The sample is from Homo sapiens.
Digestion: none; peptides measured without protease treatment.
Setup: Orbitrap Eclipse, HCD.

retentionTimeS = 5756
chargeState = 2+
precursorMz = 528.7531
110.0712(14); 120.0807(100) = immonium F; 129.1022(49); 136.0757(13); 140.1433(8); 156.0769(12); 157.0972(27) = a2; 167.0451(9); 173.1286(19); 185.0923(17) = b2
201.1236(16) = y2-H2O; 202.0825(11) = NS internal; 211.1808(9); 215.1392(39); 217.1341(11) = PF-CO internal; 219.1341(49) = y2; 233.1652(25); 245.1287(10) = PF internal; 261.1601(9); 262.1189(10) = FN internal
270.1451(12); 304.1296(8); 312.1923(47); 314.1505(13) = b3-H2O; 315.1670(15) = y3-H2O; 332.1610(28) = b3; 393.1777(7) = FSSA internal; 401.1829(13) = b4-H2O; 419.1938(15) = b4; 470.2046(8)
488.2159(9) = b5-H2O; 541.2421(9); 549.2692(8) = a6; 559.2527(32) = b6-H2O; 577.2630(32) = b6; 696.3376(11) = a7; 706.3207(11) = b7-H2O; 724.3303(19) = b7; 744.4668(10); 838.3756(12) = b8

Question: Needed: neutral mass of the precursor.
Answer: 1055.492 Da, which is the difference m/z − 1.00728 multiplied by 2.

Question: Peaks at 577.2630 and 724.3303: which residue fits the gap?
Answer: The observed gap, 147.0673, agrees with the residue mass of phenylalanine (F), 147.0684.

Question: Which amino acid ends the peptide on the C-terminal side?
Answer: Leucine or isoleucine (L/I).

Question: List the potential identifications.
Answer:
1) SPFSSAFNSL | 99%

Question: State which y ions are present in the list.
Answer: y2.

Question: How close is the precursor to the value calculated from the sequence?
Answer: The calculated m/z is 528.7535, so the error is -0.7 ppm.

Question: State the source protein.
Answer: Protein NYNRIN (NYNRIN, Q9P2P1), residues 1505 to 1514.